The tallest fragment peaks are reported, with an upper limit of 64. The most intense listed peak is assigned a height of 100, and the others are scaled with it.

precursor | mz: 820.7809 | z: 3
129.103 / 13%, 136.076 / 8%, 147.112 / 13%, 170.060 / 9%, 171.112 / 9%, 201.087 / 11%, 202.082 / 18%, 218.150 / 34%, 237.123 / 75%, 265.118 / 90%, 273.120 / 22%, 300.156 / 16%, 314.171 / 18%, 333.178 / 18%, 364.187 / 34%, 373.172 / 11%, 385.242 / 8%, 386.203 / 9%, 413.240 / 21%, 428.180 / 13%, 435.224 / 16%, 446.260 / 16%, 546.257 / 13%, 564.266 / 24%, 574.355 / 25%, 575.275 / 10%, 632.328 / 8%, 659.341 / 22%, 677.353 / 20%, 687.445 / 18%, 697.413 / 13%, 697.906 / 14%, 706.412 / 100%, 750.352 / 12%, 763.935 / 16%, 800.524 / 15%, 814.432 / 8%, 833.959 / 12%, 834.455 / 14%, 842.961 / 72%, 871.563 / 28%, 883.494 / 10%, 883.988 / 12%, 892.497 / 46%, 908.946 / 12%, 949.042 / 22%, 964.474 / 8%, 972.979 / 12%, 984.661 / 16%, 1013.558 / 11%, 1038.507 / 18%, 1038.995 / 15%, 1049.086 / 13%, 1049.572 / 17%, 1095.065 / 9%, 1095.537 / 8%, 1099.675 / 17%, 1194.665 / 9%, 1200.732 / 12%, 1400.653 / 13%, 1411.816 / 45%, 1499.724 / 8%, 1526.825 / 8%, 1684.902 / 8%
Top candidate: TYVAELVGTDPNTDIALLKIDAK
Confidence in the match: firm, 99%
Modifications: none
Calculated mass: 2459.3159 Da
Mass error: +2.0 ppm
Explained intensity: 80%
Cleavages seen: 18 of 22
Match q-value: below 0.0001
Protein's organism: Cellulophaga lytica
What each peak is:
129.103 / 13% y1-H2O, 136.076 / 8% immonium Y, 147.112 / 13% y1, 170.060 / 9% n/a, 171.112 / 9% int(VA), 201.087 / 11% int(AE), 202.082 / 18% n/a, 218.150 / 34% y2, 237.123 / 75% a2, 265.118 / 90% b2, 273.120 / 22% n/a, 300.156 / 16% int(VAE), 314.171 / 18% int(AEL), 333.178 / 18% y3, 364.187 / 34% b3, 373.172 / 11% int(VGTD), 385.242 / 8% n/a, 386.203 / 9% n/a, 413.240 / 21% int(VAEL), 428.180 / 13% int(TDPN), 435.224 / 16% b4, 446.260 / 16% y4, 546.257 / 13% b5-H2O, 564.266 / 24% b5, 574.355 / 25% y5, 575.275 / 10% n/a, 632.328 / 8% n/a, 659.341 / 22% b6-H2O, 677.353 / 20% b6, 687.445 / 18% y6, 697.413 / 13% y13-H2O^2, 697.906 / 14% y13-NH3^2, 706.412 / 100% y13^2, 750.352 / 12% n/a, 763.935 / 16% y14^2, 800.524 / 15% y7, 814.432 / 8% n/a, 833.959 / 12% y16-H2O^2, 834.455 / 14% y16-NH3^2, 842.961 / 72% y16^2, 871.563 / 28% y8, 883.494 / 10% y17-H2O^2, 883.988 / 12% y17-NH3^2, 892.497 / 46% y17^2, 908.946 / 12% n/a, 949.042 / 22% y18^2, 964.474 / 8% n/a, 972.979 / 12% n/a, 984.661 / 16% n/a, 1013.558 / 11% y19^2, 1038.507 / 18% n/a, 1038.995 / 15% n/a, 1049.086 / 13% y20^2, 1049.572 / 17% n/a, 1095.065 / 9% n/a, 1095.537 / 8% n/a, 1099.675 / 17% y10, 1194.665 / 9% n/a, 1200.732 / 12% y11, 1400.653 / 13% n/a, 1411.816 / 45% y13, 1499.724 / 8% n/a, 1526.825 / 8% n/a, 1684.902 / 8% y16

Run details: The study covers Cellulophaga lytica and Pseudosulfitobacter pseudonitzschiae. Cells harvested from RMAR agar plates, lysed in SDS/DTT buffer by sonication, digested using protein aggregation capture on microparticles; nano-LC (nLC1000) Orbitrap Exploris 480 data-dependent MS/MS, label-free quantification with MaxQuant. Sample details: material: cells from agar colonies; medium: RMAR agar (1.2% agar). Proteins were cut into peptides with trypsin. Instrument: Orbitrap Exploris 480 (fragmentation by HCD).